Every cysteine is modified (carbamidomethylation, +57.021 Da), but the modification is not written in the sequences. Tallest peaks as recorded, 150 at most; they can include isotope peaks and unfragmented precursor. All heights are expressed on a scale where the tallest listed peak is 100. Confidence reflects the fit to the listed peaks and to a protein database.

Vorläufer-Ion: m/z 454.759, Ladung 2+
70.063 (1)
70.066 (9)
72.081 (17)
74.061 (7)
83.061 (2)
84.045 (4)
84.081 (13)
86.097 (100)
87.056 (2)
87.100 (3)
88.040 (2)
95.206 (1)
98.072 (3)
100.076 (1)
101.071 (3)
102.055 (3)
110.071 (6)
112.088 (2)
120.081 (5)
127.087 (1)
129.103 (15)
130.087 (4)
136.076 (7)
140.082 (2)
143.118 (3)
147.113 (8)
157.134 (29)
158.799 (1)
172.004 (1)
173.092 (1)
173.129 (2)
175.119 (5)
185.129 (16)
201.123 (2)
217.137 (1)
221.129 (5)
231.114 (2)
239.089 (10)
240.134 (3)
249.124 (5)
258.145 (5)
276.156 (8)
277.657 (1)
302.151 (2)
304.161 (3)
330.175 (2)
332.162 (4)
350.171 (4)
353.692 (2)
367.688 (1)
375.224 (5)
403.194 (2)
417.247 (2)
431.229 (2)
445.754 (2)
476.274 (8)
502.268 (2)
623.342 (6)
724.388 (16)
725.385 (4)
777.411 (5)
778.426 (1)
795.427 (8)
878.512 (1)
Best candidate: LATFTVEK - 99%
Modified residues: none | Elemental formula: C42H69N9O13 | Theoretical neutral mass: 907.5015 Da | Share of listed intensity explained: 79% | Protein match: PTS system sorbose subfamily IIB component (ANACAC_02670, B0MGF9) | Organism: Anaerostipes caccae | Measured neutral mass: 907.503 Da | Order not shown by the fragments: none
Annotated peaks:
* 147.113 = y1
* 276.156 = y2
* 375.224 = y3
* 476.274 = y4
* 623.342 = y5
* 724.388 = y6
* 795.427 = y7
* 185.129 = b2
* 129.103 = y1-H2O
* 130.087 = y1-NH3
* 258.145 = y2-H2O
* 353.692 = y6-H2O 2+
* 777.411 = y7-H2O
* 157.134 = a2
* 445.754 = p-H2O 2+
* 173.092 = internal AT
* 173.129 = internal TV-CO
* 201.123 = internal TV
* 221.129 = internal TF-CO
* 231.114 = internal TF-H2O
* 249.124 = internal TF
* 332.162 = internal TFT-H2O
* 350.171 = internal TFT
* 72.081 = V immonium
* 74.061 = T immonium
* 84.045 = E-H2O immonium
* 84.081 = K-NH3 immonium
* 86.097 = L/I immonium
* 102.055 = E immonium
* 120.081 = F immonium
* 87.100 = L/I immonium M+1
* 725.385 = y6 M+1

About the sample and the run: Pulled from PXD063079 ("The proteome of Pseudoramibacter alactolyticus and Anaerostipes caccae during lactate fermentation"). The study covers Anaerostipes caccae and Pseudoramibacter alactolyticus. Sample conditions: material: cells; time: mid-exponential phase. Proteolysis was carried out with trypsin. MS/MS on Q Exactive, fragmentation by HCD.